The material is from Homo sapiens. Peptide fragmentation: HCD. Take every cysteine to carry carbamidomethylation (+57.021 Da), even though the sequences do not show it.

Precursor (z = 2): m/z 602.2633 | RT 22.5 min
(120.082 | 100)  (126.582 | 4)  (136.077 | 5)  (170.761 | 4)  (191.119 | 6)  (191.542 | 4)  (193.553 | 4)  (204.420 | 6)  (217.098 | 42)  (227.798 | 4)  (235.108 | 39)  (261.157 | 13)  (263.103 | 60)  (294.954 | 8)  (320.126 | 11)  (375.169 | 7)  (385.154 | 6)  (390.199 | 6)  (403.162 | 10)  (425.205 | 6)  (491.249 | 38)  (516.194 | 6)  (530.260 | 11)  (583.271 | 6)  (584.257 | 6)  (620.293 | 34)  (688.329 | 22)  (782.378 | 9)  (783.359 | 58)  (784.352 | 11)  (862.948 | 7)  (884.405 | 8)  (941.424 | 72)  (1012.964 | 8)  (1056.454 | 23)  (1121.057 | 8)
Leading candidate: FDGTYETQ[Deamidated]GGK
Reliability: very high, 99%
Other contenders: none close
Modifications: deamidation on Q8
Elemental formula: C52H74N12O21
Theoretical neutral mass: 1202.5091 Da
Explained intensity: 71%
Bond coverage: 8 of 10
Source protein: Ephrin type-A receptor 1 (EPHA1, P21709)
Residues: 777-787
Taxon: Homo sapiens
Precursor neutral mass: 1202.512 Da
Fragment assignments:
120.082  immonium F
136.077  immonium Y
235.108  a2
261.157  y3
263.103  b2
320.126  b3
390.199  y4
403.162  b4-H2O
491.249  y5
620.293  y6
783.359  y7
884.405  y8
941.424  y9
1056.454  y10